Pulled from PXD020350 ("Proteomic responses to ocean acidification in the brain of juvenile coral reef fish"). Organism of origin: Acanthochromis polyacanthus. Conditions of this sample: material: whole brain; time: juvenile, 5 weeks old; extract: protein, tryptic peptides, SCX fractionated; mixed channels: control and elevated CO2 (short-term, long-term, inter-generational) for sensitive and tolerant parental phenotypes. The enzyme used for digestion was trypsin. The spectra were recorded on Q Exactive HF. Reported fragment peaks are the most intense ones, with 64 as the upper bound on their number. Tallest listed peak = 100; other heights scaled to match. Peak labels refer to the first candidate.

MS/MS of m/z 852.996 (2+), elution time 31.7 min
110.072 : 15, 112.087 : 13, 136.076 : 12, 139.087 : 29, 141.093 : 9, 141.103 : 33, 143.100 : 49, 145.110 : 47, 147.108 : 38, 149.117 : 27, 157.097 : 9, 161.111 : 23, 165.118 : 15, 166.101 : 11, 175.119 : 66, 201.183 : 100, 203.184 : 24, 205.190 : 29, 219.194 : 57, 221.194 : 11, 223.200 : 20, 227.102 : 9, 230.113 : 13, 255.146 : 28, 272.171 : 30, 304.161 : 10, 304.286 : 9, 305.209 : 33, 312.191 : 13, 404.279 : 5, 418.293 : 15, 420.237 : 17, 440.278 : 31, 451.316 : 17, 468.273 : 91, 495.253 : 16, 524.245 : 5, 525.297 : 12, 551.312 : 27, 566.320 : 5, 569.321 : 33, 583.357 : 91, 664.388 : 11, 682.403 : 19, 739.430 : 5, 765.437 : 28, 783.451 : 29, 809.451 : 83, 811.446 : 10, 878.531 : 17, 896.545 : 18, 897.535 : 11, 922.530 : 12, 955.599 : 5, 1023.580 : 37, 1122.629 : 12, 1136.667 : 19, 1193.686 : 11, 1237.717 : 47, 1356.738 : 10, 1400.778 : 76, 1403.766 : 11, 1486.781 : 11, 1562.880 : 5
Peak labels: imm. R-NH3 112.087; imm. Y 136.076; y1 175.119; int(PE) 227.102; y2-NH3 255.146; y2 272.171; int(TIP) 312.191; a1 440.278; b1 468.273; b2-H2O 551.312; y5-NH3 566.320; b2 569.321; y5 583.357; b3-H2O 664.388; b3 682.403; b4-H2O 765.437; b4 783.451; y7 809.451; b5-H2O 878.531; b5 896.545; y8 922.530; y9 1023.580; b7 1122.629; y10 1136.667; y11 1237.717
Peptide: (itraq8)-YTITIPEPLTPR
Confidence in the match: near certain
Other candidates: n/a
PTMs: an iTRAQ 8-plex tag on the N-terminus
Cleavages seen: 8 of 11
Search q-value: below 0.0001
From protein: Cytoplasmic aconitate hydratase (A0A3Q1G6C3)
Location: 839-850
Measured neutral mass: 1703.977 Da
Order not shown by the fragments: P6-E7, P8-T10